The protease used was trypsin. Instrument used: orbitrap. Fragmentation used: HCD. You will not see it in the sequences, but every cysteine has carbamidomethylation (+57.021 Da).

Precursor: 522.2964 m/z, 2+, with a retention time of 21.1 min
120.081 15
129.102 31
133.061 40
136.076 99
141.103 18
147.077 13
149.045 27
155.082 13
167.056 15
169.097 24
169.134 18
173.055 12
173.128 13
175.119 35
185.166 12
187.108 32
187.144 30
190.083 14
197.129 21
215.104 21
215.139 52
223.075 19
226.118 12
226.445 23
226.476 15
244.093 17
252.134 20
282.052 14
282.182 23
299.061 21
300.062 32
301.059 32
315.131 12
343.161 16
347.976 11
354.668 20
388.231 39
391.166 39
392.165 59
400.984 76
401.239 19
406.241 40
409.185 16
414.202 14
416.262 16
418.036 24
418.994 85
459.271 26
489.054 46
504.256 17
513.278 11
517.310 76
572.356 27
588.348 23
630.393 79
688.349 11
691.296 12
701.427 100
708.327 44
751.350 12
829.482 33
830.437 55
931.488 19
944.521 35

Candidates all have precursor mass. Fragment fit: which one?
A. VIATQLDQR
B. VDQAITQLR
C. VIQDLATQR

VDQAITQLR (B). How many b and y ions match? 2 for A, 10 for B and 3 for C.

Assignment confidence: 99%
Identified fragments:
| m/z | ion |
|---|---|
| 175.119 | y_1 |
| 187.108 | a_2 |
| 215.104 | b_2 |
| 315.131 | DQA internal |
| 343.161 | b_3 |
| 406.241 | y_7-H2O++ |
| 414.202 | b_4 |
| 416.262 | y_3 |
| 517.310 | y_4 |
| 630.393 | y_5 |
| 701.427 | y_6 |
| 829.482 | y_7 |
| 944.521 | y_8 |